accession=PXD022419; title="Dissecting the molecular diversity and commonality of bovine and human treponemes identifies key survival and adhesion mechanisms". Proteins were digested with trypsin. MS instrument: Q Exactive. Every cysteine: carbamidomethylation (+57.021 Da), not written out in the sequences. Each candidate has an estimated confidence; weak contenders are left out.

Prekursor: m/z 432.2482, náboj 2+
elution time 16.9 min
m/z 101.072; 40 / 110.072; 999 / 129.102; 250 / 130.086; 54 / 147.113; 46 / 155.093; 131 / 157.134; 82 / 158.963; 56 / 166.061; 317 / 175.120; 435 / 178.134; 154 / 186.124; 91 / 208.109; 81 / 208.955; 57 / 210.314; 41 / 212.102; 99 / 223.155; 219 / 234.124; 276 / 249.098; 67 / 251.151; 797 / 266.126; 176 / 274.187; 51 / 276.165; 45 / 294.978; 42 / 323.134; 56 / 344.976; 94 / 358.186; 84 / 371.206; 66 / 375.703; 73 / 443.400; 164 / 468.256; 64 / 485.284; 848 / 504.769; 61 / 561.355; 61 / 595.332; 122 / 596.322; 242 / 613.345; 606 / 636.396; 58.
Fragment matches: 101.07 is imm. Q; 110.07 is imm. H; 175.12 is y1; 212.10 is int(PN); 223.16 is a2; 251.15 is b2; 266.13 is int(HQ); 274.19 is y2; 371.21 is y3-NH3; 375.70 is y6(2+); 468.26 is y4-NH3; 485.28 is y4; 596.32 is y5-NH3; 613.35 is y5
Proposed sequence: LHQPNVR (almost certain)
Modified residues: none; Elemental formula: C37H62N14O10; Calculated mass: 862.4773 Da; Precursor error: +5.2 ppm; Bond coverage: 5 of 6; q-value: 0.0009; Protein: Peptide chain release factor 3 (prfC, A0A0B7GX67); Residues: 432-438; Observed mass: 862.482 Da; Order not shown by the fragments: P4-N5